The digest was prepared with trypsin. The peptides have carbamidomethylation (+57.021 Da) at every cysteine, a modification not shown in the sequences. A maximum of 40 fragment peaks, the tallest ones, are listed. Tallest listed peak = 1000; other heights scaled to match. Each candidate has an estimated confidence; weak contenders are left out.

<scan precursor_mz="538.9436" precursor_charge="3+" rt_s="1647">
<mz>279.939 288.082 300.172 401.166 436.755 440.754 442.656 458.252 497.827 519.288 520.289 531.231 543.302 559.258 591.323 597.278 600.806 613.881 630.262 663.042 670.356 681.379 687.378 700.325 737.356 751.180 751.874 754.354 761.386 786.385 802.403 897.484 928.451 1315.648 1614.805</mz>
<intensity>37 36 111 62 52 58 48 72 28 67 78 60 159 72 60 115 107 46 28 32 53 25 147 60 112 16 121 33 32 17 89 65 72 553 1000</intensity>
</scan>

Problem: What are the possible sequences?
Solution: LWDDGIIDPADTRK (confident, 99%)

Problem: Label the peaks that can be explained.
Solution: 1614.805 (parent+) | 1315.648 (y12+) | 543.302 (y10++) | 687.378 (y6+) | 300.172 (b2+) | 600.806 (y11++) | 802.403 (y7+) | 928.451 (b8+) | 458.252 (y8++) | 519.288 (y4+) | 897.484 (y8-H2O+) | 401.166 (int. DDGI) | 700.325 (b6+) | 670.356 (y6-NH3+) | 288.082 (int. DDG)

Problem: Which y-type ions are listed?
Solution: y4, y6, y7, y8, y10, y11 and y12.

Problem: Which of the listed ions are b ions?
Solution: b2, b6 and b8.

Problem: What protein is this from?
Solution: methylcrotonoyl-CoA carboxylase (LOC104224193, A0A1U7W645, Nicotiana sylvestris), residues 545 to 558; the same sequence is also encoded elsewhere (other genes: 2).